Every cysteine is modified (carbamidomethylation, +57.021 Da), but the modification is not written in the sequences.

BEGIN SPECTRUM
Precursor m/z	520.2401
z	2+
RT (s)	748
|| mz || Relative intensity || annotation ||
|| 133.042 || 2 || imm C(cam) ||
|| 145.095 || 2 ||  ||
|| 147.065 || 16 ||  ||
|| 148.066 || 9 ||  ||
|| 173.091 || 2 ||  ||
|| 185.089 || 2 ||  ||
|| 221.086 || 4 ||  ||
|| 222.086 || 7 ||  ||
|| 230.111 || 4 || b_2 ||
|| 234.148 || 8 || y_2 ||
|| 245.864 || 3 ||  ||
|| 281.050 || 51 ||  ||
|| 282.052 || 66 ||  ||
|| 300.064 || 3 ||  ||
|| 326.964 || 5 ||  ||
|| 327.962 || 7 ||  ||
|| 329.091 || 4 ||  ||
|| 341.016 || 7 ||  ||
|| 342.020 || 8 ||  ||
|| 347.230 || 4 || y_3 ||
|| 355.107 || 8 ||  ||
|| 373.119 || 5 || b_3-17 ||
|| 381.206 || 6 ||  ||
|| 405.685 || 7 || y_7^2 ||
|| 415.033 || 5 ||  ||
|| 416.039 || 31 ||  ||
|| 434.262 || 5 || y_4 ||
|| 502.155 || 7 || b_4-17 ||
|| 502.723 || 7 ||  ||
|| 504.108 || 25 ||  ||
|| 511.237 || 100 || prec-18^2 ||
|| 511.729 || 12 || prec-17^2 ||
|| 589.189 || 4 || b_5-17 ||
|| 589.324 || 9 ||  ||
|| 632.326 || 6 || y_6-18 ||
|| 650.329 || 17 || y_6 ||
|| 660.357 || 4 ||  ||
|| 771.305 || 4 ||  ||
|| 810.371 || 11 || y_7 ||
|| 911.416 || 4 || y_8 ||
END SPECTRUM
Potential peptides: {"QTCESSLSK": "99%"}
Calculated monoisotopic mass: 1038.4652 Da; Precursor error: +0.5 ppm; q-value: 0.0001; Observed mass: 1038.466 Da

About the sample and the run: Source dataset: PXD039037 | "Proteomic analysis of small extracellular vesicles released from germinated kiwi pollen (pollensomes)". The origin of the sample is Actinidia chinensis. Recorded for this sample: material: extracellular vesicles from pollen; treatment: germinated pollen; medium: germination medium (10% sucrose, boric acid, calcium nitrate). The digestion used trypsin. MS instrument: TripleTOF 6600.